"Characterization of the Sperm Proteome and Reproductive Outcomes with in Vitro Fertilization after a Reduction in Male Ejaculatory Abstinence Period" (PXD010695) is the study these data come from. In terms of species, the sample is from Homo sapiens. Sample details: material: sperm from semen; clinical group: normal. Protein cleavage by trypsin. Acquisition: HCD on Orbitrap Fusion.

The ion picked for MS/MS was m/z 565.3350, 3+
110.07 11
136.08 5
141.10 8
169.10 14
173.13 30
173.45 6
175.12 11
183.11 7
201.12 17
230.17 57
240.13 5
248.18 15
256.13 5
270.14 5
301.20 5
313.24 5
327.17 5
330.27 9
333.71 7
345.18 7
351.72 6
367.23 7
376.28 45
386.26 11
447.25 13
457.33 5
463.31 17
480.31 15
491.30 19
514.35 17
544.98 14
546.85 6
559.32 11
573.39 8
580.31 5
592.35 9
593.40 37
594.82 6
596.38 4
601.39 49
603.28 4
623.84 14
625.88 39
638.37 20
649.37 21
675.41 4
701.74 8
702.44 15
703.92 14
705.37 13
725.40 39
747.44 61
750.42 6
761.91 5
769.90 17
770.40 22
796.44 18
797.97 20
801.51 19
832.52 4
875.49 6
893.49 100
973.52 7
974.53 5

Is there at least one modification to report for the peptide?
Modified: yes (a TMT 6/10/11-plex tag on K6 and a TMT 6/10/11-plex tag on K12).

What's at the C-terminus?
Lysine, K.

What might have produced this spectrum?
VTSGVK(tmt)PASFDK(tmt)
Estimated probability: 99%

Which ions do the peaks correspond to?
141.10 = internal PA-CO, 169.10 = internal PA, 173.13 = a2, 183.11 = b2-H2O, 201.12 = b2, 230.17 = cleaved tag, 256.13 = internal PAS, 270.14 = b3-H2O, 327.17 = b4-H2O, 345.18 = b4, 376.28 = y1, 447.25 = y6++, 457.33 = internal VK(tmt), 491.30 = y2, 514.35 = internal GVK(tmt), 601.39 = internal SGVK(tmt), 625.88 = y7++, 638.37 = y3, 675.41 = y8++, 703.92 = y9++, 725.40 = y4, 747.44 = y10++, 796.44 = y5, 797.97 = y11++, 801.51 = b6, 875.49 = y6-H2O, 893.49 = y6

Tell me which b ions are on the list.
b2, b4 and b6.

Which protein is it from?
Serine/threonine-protein kinase WNK1 (WNK1, Q9H4A3), residues 435 to 446.